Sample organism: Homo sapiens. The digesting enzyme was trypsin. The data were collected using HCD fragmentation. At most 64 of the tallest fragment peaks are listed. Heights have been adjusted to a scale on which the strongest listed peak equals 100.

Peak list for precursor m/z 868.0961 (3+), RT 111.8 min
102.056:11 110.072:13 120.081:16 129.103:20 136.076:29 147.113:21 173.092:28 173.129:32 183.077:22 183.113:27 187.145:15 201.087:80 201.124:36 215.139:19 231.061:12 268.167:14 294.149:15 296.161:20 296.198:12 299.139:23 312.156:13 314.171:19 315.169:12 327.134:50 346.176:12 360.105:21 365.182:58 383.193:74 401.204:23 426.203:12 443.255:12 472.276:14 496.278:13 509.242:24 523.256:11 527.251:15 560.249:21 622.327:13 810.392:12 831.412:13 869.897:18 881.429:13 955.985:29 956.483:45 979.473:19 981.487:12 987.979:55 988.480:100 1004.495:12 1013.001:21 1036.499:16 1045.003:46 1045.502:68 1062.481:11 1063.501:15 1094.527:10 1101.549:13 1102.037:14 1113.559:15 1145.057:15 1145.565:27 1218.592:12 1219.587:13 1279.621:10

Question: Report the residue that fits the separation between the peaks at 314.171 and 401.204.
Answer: The two peaks differ by 87.033; this matches serine (S), residue mass 87.032.

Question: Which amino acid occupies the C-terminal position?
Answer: K (lysine).

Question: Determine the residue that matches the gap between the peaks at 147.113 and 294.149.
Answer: A residue mass of 147.035, that of methionine (M) with oxidation, matches the observed gap of 147.036.

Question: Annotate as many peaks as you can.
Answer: {"102.056": "a_1", "110.072": "H immonium", "129.103": "y_1-H2O", "147.113": "y_1", "173.092": "a_2", "173.129": "int LS-CO", "183.077": "b_2-H2O", "183.113": "int LS-H2O", "201.087": "b_2", "201.124": "int LS", "294.149": "y_2", "296.161": "b_3-H2O", "314.171": "b_3", "315.169": "int SIN", "383.193": "b_4-H2O", "401.204": "b_4", "496.278": "b_5-H2O", "560.249": "y_4", "810.392": "y_6", "831.412": "y_14++", "881.429": "y_7", "955.985": "y_17-CH4SO++", "956.483": "y_17-CH4SO++ M+1", "979.473": "y_17-NH3++", "987.979": "y_17++", "988.480": "y_17++ M+1", "1013.001": "y_18-CH4SO++", "1045.003": "y_18++", "1045.502": "y_18++ M+1", "1101.549": "y_19++", "1145.057": "y_20++", "1145.565": "y_20++ M+1", "1219.587": "b_22-H2O++"}

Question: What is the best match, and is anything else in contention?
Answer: EALSINPTDAWSVHTVAHIHEM(ox)K (very high)

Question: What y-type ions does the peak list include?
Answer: y1, y2, y4, y6, y7, y14, y17, y18, y19 and y20.

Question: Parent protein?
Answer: Tetratricopeptide repeat protein 38 (TTC38, Q5R3I4), residues 205 to 227.

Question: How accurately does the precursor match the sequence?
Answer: Error in ppm: +0.7 (calculated m/z 868.0955).